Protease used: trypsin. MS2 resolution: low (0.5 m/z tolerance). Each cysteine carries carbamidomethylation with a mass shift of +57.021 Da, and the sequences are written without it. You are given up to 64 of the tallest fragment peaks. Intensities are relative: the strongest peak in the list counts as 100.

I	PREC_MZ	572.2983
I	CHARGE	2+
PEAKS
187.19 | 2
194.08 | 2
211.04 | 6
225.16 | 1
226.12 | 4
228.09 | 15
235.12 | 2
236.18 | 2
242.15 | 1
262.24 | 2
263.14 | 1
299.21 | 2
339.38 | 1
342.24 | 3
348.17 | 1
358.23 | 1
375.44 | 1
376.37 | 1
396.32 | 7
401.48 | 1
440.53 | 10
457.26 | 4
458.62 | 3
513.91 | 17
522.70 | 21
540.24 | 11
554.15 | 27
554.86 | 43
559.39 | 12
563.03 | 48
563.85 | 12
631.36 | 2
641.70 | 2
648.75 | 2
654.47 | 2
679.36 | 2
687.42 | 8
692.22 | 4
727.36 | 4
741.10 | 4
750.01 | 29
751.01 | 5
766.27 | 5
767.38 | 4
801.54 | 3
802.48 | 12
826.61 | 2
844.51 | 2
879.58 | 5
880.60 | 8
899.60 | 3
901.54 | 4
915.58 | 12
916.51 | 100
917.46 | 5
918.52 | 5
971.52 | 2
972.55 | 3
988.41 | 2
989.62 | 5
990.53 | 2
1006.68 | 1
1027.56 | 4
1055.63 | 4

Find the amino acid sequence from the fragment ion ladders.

Neutral precursor mass: 1142.582 Da, from m/z 572.2983 at charge 2+.

Starting from water plus a proton (19.018), the y series reads from the C-terminus:
y? 226.12: +207.10 = a gap that this step does not resolve
y? 396.32: +170.20 = a gap that fits A + V, or G + L/I (order open)
y? 559.39: +163.07 = Y
y? 687.42: +128.03 = K/Q
y? 802.48: +115.06 = D
y? 916.51: +114.03 = N
From: last y ion; to: whole peptide (MH+); difference: 227.08 = a gap that fits A + R, or K/Q + V, or L/I + N (order open)

b series, N-terminal end first, starting from the mass of a proton (1.007):
b2 228.09: +227.08 = a gap that fits A + R, or K/Q + V, or L/I + N (order open)
b3 342.24: +114.15 = N
b4 457.26: +115.02 = D
b? 918.52: +461.26 = a gap that this step does not resolve
b? 989.62: +71.10 = A
Beyond the last b ion, up to the whole peptide (MH+, less water): 135.96 = a gap that this step does not resolve

So far the sequence reads (227.08 Da)ND(K/Q)Y(170.20 Da)A(135.96 Da), with masses in place of the unread parts.

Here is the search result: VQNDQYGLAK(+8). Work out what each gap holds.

VQ weighs 227.127, for the gap of 227.08.
GL weighs 170.106, for the gap of 170.20.
K(+8) weighs 136.109, for the gap of 135.96.
Peptide mass: 1142.581 Da (calculated).

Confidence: high, 99%
Marked peaks:
  226.12 y2
  396.32 y4
  559.39 y5
  687.42 y6
  802.48 y7
  916.51 y8
  522.70 y9²⁺
  228.09 b2
  342.24 b3
  457.26 b4
  918.52 b8
  989.62 b9
  1027.56 y9-NH3
  513.91 y9-H2O²⁺
  211.04 b2-NH3
  901.54 b8-NH3
  971.52 b9-H2O
  972.55 b9-NH3
  563.03 precursor-H2O²⁺
  917.46 y8 M+1
  990.53 b9 M+1